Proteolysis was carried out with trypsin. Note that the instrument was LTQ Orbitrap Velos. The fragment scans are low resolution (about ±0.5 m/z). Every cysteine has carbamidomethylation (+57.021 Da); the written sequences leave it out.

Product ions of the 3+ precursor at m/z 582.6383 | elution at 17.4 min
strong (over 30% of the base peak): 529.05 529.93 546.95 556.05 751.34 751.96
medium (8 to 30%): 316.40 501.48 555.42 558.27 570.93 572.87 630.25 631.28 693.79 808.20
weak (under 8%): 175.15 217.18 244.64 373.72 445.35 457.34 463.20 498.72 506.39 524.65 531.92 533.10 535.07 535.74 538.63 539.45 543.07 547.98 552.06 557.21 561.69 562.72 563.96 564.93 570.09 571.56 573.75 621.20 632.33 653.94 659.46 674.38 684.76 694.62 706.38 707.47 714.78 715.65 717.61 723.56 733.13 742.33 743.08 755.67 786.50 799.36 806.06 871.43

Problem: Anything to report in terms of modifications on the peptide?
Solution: No, none to report.

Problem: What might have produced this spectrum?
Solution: MIDKNLREDGEKAAR (99%)

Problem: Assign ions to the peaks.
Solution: {"y1": 175.15, "a2": 217.18, "y6(2+)": 316.40, "y7(2+)": 373.72, "y4": 445.35, "b9(2+)": 558.27, "y10(2+)": 572.87, "y11(2+)": 630.25, "y12(2+)": 693.79, "y13(2+) or b13(2+)": 751.34, "y14(2+)": 808.20, "b7": 871.43}

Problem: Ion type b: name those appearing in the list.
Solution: b7 and b9.

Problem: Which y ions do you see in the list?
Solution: y1, y4, y6, y7, y10, y11, y12 and y14.

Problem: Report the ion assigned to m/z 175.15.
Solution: m/z 175.15 is identified as y1, representing the last residue (R), charge 1+.